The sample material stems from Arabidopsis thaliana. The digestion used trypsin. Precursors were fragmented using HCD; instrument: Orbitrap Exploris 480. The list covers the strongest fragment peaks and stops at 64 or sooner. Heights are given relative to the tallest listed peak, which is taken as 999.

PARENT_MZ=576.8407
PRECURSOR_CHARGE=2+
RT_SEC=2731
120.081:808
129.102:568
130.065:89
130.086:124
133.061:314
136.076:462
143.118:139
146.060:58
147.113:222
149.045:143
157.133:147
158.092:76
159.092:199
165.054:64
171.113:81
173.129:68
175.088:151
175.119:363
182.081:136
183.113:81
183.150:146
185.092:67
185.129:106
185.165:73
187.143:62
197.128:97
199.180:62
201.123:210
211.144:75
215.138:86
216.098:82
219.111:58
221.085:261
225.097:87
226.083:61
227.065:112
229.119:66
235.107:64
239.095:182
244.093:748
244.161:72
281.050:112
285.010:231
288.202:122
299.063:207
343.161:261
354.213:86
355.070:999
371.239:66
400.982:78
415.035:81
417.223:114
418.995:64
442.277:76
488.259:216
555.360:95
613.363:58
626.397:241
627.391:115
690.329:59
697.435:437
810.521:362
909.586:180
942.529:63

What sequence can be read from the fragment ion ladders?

For the precursor at m/z 576.8407 in charge state 2+, the neutral mass is 1151.667 Da.

The y series goes from the C-terminus, and its starting value is water plus a proton (19.018):
y1 175.119: +156.101 = R
y3 371.239: +196.120 = a gap (could be P + V, in either order)
y4 442.277: +71.038 = A
y5 555.360: +113.083 = L/I
y6 626.397: +71.037 = A
y7 697.435: +71.038 = A
y8 810.521: +113.086 = L/I
y9 909.586: +99.065 = V
End of the y ladder to MH+: 243.09 = a gap (could be D + Q, or E + N, or G + W, in either order)

We read the b series from the N-terminus, starting from a proton (1.007):
b2 244.093: +243.086 = a gap (could be D + Q, or E + N, or G + W, in either order)
b3 343.161: +99.068 = V

Together the steps give [gap 243.086]VLAALA[gap 196.120]R, with each open stretch written as its mass. Leu and Ile weigh the same, so both are written L.

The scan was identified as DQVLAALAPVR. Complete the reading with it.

DQ accounts for the 243.086 gap (calc. 243.086).
PV accounts for the 196.120 gap (calc. 196.121).
Peptide mass: 1151.666 Da (calculated).

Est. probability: 99%
Peak identities: y1 (175.119), y3 (371.239), y4 (442.277), y5 (555.360), y6 (626.397), y7 (697.435), y8 (810.521), y9 (909.586), b2 (244.093), b3 (343.161), y1-17 (158.092), y3-17 (354.213), b2-18 (226.083), b2-17 (227.065), a2 (216.098)